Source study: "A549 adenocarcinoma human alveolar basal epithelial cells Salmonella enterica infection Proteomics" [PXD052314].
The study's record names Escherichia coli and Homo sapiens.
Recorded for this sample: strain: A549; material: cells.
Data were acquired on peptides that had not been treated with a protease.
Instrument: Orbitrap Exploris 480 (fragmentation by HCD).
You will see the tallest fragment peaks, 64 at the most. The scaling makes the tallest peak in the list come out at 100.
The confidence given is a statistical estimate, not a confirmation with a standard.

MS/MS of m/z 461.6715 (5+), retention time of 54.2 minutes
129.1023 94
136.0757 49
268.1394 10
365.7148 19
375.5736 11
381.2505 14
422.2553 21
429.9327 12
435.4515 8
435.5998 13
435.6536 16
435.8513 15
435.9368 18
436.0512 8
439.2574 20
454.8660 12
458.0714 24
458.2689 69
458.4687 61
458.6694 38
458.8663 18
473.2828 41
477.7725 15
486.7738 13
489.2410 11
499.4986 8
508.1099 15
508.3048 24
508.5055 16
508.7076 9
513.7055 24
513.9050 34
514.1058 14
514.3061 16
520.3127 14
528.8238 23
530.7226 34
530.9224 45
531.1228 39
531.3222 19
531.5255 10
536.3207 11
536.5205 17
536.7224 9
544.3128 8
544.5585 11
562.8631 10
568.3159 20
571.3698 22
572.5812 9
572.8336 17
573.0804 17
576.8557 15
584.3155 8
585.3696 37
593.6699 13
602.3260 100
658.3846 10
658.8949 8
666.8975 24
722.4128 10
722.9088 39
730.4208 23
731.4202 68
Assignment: QRLKFRLNLYELKEGRQI 0.90
Modifications: none
Explained intensity: 53%
Backbone bonds with an ion: 8 of 17
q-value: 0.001
From protein: Proteasome subunit beta type-3 (PSMB3, P49720)
Position in protein: 65-82
Measured neutral mass: 2303.321 Da
Matched peaks:
129.1023 94 ?
136.0757 49 Y immonium
268.1394 10 b2-NH3
365.7148 19 y6^2
375.5736 11 ?
381.2505 14 ?
422.2553 21 y7^2
429.9327 12 ?
435.4515 8 ?
435.5998 13 ?
435.6536 16 ?
435.8513 15 ?
435.9368 18 ?
436.0512 8 ?
439.2574 20 ?
454.8660 12 ?
458.0714 24 parent-H2O^5
458.2689 69 parent-NH3^5
458.4687 61 parent-NH3^5 M+1
458.6694 38 parent-NH3^5 M+2
458.8663 18 parent-NH3^5 M+3
473.2828 41 y4
477.7725 15 y8-H2O^2
486.7738 13 y8^2
489.2410 11 ?
499.4986 8 ?
508.1099 15 ?
508.3048 24 ?
508.5055 16 ?
508.7076 9 ?
513.7055 24 ?
513.9050 34 ?
514.1058 14 ?
514.3061 16 ?
520.3127 14 b8-NH3^2
528.8238 23 b8^2
530.7226 34 ?
530.9224 45 ?
531.1228 39 ?
531.3222 19 ?
531.5255 10 ?
536.3207 11 ?
536.5205 17 ?
536.7224 9 ?
544.3128 8 ?
544.5585 11 ?
562.8631 10 ?
568.3159 20 y9^2
571.3698 22 ?
572.5812 9 ?
572.8336 17 ?
573.0804 17 ?
576.8557 15 b9-NH3^2
584.3155 8 y5-H2O
585.3696 37 b9^2
593.6699 13 y14^3
602.3260 100 y5
658.3846 10 b10-NH3^2
658.8949 8 ?
666.8975 24 b10^2
722.4128 10 b11-H2O^2
722.9088 39 b11-NH3^2
730.4208 23 y6
731.4202 68 b11^2